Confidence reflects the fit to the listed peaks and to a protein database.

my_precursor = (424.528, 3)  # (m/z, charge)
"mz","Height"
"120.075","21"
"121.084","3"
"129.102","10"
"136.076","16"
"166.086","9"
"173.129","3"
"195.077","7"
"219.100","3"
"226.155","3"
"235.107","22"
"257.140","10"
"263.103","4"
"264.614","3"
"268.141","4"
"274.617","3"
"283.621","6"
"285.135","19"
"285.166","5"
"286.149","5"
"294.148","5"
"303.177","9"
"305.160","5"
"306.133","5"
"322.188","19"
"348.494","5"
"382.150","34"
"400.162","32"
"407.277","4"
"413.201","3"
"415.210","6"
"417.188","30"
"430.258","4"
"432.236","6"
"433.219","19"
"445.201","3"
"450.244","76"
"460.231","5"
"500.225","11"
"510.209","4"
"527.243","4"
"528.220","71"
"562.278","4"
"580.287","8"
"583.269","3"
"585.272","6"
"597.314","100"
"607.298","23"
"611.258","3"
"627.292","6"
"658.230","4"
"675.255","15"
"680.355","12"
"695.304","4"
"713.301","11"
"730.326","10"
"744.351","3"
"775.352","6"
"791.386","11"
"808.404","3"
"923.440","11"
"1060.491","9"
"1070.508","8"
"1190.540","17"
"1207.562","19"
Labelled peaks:
166.086  y1 +F
322.188  y2 +R
450.244  y3 +Q
597.314  y4 +F
744.351  y5 +M(+15.99)
285.135  b2 +HF
400.162  b3 +D
528.220  b4 +Q
264.614  b4(2+)
675.255  b5 +M(+15.99)
305.160  y2-NH3
432.236  y3-H2O
433.219  y3-NH3
580.287  y4-NH3
680.355  y5-CH4SO
923.440  y7-CH4SO
1070.508  y8-CH4SO
382.150  b3-H2O
510.209  b4-H2O
611.258  b5-CH4SO
658.230  b5-NH3
257.140  a2
500.225  a4
235.107  FD-CO internal
263.103  FD internal
285.166  QR internal
Call: HFDQM(+15.99)FQRF
ID confidence: 99%
Elemental formula: C58H78N16O15S; Calculated monoisotopic mass: 1270.5553 Da; Explained intensity: 63%; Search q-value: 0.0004; Source protein: Polyphosphoinositide phosphatase (FIG4, Q92562); Position in protein: 360-368; Organism: Homo sapiens; Neutral mass: 1270.562 Da; Stretches of unproven order: H1-F2

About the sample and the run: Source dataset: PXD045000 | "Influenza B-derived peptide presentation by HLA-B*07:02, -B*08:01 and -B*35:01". The sample was prepared from Homo sapiens. The sample: strain: C1R.B*35:01; material: B-lymphoblastoid cells; genotype: transfected with HLA-B*35:01; treatment: uninfected; extract: HLA class I peptides immunopurified with W6/32 antibody; fraction: pool 5. The workflow contained no protease digestion step. The spectra were recorded on Q Exactive.